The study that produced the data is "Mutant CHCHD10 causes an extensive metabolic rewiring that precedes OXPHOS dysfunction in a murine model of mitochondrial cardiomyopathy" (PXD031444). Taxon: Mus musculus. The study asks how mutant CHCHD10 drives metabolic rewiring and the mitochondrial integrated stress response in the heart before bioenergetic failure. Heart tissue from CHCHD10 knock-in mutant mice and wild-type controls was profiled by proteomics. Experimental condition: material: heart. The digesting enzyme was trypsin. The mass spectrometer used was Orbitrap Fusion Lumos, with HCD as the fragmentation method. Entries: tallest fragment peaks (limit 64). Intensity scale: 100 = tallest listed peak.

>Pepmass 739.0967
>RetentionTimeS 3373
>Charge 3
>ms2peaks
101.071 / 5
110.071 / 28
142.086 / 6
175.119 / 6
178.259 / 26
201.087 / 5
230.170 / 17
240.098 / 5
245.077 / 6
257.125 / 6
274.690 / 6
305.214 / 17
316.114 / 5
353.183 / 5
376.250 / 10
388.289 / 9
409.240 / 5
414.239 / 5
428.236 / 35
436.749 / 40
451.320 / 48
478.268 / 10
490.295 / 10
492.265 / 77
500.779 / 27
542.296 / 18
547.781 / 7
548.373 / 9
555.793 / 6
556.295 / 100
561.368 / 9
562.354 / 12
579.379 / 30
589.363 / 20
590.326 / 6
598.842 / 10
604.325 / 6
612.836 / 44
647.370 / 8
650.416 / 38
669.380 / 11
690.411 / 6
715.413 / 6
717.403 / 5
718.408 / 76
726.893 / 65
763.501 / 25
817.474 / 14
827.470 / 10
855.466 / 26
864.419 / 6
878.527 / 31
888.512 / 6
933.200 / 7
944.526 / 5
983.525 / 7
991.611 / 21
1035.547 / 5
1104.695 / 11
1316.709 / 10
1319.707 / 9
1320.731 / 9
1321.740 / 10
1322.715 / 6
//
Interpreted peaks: y1 (451.320) | y2 (579.379) | y3 (650.416) | y4 (763.501) | y5 (878.527) | y6 (991.611) | y7 (1104.695) | b1 (376.250) | b3 (490.295) | b4 (589.363) | b5 (718.408) | b6 (855.466) | b6++ (428.236) | b7 (983.525) | b7++ (492.265) | b8++ (556.295) | b9++ (612.836) | b10++ (669.380) | b11++ (726.893) | y2-H2O (561.368) | y2-NH3 (562.354) | b8-NH3++ (547.781) | b9-NH3++ (604.325) | b10-NH3 (1320.731) | a5 (690.411) | a6 (827.470) | int QQ (257.125) | Imm-Q (101.071) | Imm-H (110.071) | intact tag (305.214) | b10-NH3 isotope (1321.740)
ID: (tmtpro)-AGGVEHQQLLDLAQK(tmtpro)
Match confidence: almost certain
Modified residues: a TMTpro tag on the N-terminus and a TMTpro tag on K15
Chemical formula: C85[13C]14H165N23[15N]4O29
Theoretical neutral mass: 2214.2618 Da
Precursor mass error: +2.9 ppm
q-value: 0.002
From protein: Cytochrome b-c1 complex subunit 1, mitochondrial (Uqcrc1, Q9CZ13)
Position in protein: 234-248
Protein's organism: Mus musculus
Measured neutral mass: 2214.268 Da
Cleavage: one end was not made by the enzyme